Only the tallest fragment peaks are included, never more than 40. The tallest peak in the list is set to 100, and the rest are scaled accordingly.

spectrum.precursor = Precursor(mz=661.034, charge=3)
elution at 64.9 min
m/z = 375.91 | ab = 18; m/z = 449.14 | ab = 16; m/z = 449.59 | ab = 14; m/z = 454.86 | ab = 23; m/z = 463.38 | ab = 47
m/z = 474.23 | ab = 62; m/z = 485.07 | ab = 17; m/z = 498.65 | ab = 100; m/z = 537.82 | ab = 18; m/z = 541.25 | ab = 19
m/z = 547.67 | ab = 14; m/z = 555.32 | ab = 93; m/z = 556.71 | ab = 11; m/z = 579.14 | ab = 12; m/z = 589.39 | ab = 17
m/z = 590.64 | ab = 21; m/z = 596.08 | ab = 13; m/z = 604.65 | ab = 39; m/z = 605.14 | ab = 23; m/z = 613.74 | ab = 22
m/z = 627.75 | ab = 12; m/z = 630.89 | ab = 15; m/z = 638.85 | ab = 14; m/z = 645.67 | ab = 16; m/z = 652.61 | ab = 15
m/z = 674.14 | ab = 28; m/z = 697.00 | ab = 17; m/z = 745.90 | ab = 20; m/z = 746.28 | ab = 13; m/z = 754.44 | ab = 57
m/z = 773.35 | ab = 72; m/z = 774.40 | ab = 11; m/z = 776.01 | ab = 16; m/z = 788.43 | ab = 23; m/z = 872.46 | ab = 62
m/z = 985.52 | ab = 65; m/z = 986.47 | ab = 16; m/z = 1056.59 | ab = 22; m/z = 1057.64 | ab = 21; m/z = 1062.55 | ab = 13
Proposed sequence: (tmt)-NTTQNHALVLADWLR - 0.99
PTMs: a TMT 6/10/11-plex tag on the N-terminus; Explained intensity: 63%; Bonds covered: 7 of 14; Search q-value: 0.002; Protein: Uncharacterized protein YeaO (yeaO, P76243); Location: 99-113; Stretches of unproven order: N1-N5, L10-A11, W13-R15
Assigned peaks:
498.65 → b7²⁺
555.32 → b8²⁺
773.35 → y6
985.52 → y8
474.23 → y3
872.46 → y7
754.44 → b12²⁺
463.38 → b6²⁺
604.65 → b9²⁺
788.43 → b5
1056.59 → y9
589.39 → y4
697.00 → b11²⁺
986.47 → y8 M+1
774.40 → y6 M+1

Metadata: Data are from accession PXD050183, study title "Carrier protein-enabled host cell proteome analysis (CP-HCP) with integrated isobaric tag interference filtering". This sample is of Escherichia coli origin. Recorded for this sample: strain: DH5-alpha; material: cell lysate digest; medium: LB broth. Protease for the digest: trypsin. Spectra from Orbitrap Fusion, fragmentation method CID. Fragment m/z values are accurate only to about 0.5.